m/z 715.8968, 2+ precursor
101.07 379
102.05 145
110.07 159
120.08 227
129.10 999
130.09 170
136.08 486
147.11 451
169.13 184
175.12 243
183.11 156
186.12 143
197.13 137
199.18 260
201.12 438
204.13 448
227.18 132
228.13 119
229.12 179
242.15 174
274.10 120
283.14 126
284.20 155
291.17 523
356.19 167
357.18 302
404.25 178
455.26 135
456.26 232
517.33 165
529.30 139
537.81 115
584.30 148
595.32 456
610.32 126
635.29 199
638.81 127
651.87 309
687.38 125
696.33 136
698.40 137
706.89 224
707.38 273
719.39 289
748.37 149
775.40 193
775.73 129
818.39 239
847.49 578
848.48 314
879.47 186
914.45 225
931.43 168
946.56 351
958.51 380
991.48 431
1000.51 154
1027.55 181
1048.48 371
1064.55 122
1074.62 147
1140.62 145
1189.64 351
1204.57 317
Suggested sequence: GAIDQVKSDILSGK
Chance of being right: 99%
Mods: none
Molecular formula: C61H107N17O22
Calculated monoisotopic mass: 1429.7777 Da
Precursor mass error: +1.0 ppm
Bond coverage: 12 of 13
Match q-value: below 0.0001
Neutral mass: 1429.779 Da
Peaks accounted for: 147.11 (y1+), 204.13 (y2+), 291.17 (y3+), 404.25 (y4+), 517.33 (y5+), 719.39 (y7+), 847.49 (y8+), 946.56 (y9+), 1074.62 (y10+), 537.81 (y10++), 1189.64 (y11+), 595.32 (y11++), 651.87 (y12++), 687.38 (y13++), 242.15 (b3+), 357.18 (b4+), 584.30 (b6+), 914.45 (b9+), 1027.55 (b10+), 1140.62 (b11+), 129.10 (y1-H2O+), 130.09 (y1-NH3+), 186.12 (y2-H2O+), 529.30 (y10-NH3++), 101.07 (a2+), 706.89 (prec-H2O++), 707.38 (prec-NH3++), 183.11 (internal LS-H2O), 201.12 (internal LS), 228.13 (internal QV), 229.12 (internal ID)
Probably co-isolated: IIGVGNEIASC(cam)AAR/2 at m/z 715.87, with 175.12 (y1+), 227.18 (b2+), 284.20 (b3+), 635.29 (y6+), 748.37 (y7+), 1048.48 (y10+), 1204.57 (y12+)

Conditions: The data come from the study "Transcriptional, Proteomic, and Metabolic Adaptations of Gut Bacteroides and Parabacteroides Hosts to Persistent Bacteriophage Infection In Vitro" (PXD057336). The digesting enzyme was trypsin. MS2 spectra: HCD, acquired on Orbitrap Exploris 480.